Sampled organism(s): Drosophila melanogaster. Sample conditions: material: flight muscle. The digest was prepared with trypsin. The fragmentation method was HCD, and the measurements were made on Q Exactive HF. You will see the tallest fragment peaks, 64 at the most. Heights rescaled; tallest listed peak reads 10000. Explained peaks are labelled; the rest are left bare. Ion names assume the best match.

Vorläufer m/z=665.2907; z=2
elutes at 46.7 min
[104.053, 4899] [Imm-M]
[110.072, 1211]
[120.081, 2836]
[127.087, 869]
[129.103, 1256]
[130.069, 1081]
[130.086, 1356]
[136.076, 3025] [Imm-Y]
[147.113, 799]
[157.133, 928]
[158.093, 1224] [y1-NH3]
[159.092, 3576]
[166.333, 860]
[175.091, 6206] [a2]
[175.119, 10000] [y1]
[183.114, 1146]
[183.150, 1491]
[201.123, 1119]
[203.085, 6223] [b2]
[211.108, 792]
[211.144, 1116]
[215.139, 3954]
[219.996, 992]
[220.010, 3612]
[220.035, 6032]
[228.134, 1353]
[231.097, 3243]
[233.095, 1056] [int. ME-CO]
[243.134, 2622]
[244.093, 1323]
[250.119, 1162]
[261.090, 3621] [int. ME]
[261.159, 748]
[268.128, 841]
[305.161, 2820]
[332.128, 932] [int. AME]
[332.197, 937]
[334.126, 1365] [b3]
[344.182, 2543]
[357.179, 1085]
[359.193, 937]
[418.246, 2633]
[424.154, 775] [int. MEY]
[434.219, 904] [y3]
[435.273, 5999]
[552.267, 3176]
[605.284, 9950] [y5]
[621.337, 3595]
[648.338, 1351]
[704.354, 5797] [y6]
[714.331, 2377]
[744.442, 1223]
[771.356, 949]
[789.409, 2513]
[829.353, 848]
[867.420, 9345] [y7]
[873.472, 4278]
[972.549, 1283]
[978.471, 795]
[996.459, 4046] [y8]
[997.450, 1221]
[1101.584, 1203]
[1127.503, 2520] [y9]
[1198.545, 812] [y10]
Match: MAMEYVGNMQR, confident
Elemental formula: C54H88N16O17S3 | Theoretical neutral mass: 1328.5675 Da | Precursor error: -0.5 ppm | Bonds covered: 8 of 10 | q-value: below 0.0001 | From protein: Mitochondrial import inner membrane translocase subunit Tim22 (Tim22, Q8IN78) | Residues: 28-38 | Species: Drosophila melanogaster | Order taken from the database: G7-N8, M9-Q10